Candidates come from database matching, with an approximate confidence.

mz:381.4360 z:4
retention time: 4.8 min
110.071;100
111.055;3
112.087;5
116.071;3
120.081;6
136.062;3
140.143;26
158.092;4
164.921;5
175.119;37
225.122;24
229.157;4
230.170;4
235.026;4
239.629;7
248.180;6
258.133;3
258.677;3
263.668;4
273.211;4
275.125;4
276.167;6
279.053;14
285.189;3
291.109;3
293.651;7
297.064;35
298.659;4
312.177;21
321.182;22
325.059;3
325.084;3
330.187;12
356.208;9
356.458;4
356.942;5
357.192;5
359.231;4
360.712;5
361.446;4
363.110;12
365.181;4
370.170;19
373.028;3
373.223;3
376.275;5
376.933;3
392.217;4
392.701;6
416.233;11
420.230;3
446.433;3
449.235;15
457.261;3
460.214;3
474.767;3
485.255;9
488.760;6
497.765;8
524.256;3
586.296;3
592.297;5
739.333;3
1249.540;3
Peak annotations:
ion	m/z
y(1)	175.119
y(2)	312.177
y(3)	449.235
y(3)^2	225.122
y(4)	586.296
y(4)^2	293.651
y(6)^2	392.701
b(2)^2	229.157
b(4)	739.333
b(4)^2	370.170
y(1)-NH3	158.092
b(3)-H3PO4^2	263.668
b(4)-H3PO4^2	321.182
b(6)-H3PO4^2	420.230
b(6)-H2O^2	460.214
b(7)-H3PO4^2	488.760
a(1)	273.211
precursor-H3PO4^4	356.942
precursor-H2O^4	376.933
HH internal	275.125
Imm-H	110.071
Imm-R-NH3	112.087
whole tag	230.170
precursor-H3PO4^4 M+1	357.192
Peptide matches:
  [TMT6plex]-ARS[Phospho]DPTHHHR (0.99)
Elemental formula: C57[13C]4H97N23[15N]O20P
Theoretical neutral mass: 1521.7153 Da
Bonds covered: 6 of 9
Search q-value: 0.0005
Protein match: Dual-specificity tyrosine-(Y)-phosphorylation regulated kinase 1A, b isoform X1 (dyrk1ab, A0AC58HA64)
Species: Danio rerio
Residues the ladder does not order: A1-R2, S3-D4, P5-T6

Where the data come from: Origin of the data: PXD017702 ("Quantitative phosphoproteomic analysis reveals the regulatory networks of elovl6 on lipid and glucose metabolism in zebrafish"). Sample source (organism): Danio rerio. Experimental condition: material: liver; extract: IMAC phosphopeptide enrichment; tmt mix: wild type and elovl6 knockout livers. The peptides come from proteins digested with trypsin. Fragmentation was carried out by HCD, with Q Exactive Plus as the instrument.